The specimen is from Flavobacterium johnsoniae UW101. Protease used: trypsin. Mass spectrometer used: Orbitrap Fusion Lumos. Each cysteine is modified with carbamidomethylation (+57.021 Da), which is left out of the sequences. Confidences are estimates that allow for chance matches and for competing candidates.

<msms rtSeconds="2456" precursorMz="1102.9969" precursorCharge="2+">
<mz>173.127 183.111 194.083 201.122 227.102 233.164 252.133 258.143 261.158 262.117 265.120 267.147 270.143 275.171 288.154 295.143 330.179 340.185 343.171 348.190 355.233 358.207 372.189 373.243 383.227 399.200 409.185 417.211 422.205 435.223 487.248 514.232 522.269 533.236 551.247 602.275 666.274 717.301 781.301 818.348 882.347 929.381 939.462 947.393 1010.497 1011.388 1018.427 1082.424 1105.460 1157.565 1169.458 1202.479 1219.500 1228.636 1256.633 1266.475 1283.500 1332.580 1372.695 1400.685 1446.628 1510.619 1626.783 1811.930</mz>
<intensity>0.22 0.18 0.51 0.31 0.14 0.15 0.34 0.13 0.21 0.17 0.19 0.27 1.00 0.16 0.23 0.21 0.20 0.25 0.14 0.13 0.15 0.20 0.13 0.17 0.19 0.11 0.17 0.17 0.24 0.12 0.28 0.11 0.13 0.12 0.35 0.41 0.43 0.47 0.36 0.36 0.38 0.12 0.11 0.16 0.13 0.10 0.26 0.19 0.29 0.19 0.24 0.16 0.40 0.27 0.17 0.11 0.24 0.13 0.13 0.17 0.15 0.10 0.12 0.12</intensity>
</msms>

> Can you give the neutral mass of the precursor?
2203.979 Da, i.e. (m/z − 1.00728) × 2.

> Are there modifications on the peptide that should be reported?
Yes. Present: deamidation on N14 and oxidation on M17.

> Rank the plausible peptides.
LSSIFFNLNSAETN(+0.98)DEM(+15.99)QK
Confidence: confident, 99%

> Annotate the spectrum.
173.13 [a2]; 183.11 [b2-H2O]; 201.12 [b2]; 258.14 [y2-NH3]; 270.14 [b3-H2O]; 275.17 [y2]; 288.15 [b3]; 330.18 [internal SIF-H2O]; 348.19 [internal SIF]; 358.21 [y3-CH4SO]; 383.23 [b4-H2O]; 409.19 [internal FFN]; 422.21 [y3]; 435.22 [internal SSIF]; 487.25 [y4-CH4SO]; 522.27 [internal IFFN]; 533.24 [y4-H2O]; 551.25 [y4]; 602.28 [y5-CH4SO]; 666.27 [y5]; 717.30 [y6-CH4SO]; 781.30 [y6]; 818.35 [y7-CH4SO]; 882.35 [y7]; 947.39 [y8-CH4SO]; 1011.39 [y8]; 1018.43 [y9-CH4SO]; 1082.42 [y9]; 1105.46 [y10-CH4SO]; 1169.46 [y10]; 1219.50 [y11-CH4SO]; 1266.48 [y11-NH3]; 1283.50 [y11]; 1332.58 [y12-CH4SO]; 1446.63 [y13-CH4SO]; 1510.62 [y13]

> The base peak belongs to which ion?
The m/z 270.143 peak is b3-H2O, meaning the first 3 residues (LSS), charge 1+ after loss of water.

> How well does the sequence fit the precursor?
The calculated m/z comes out at 1103.0044, for an error of -6.8 ppm.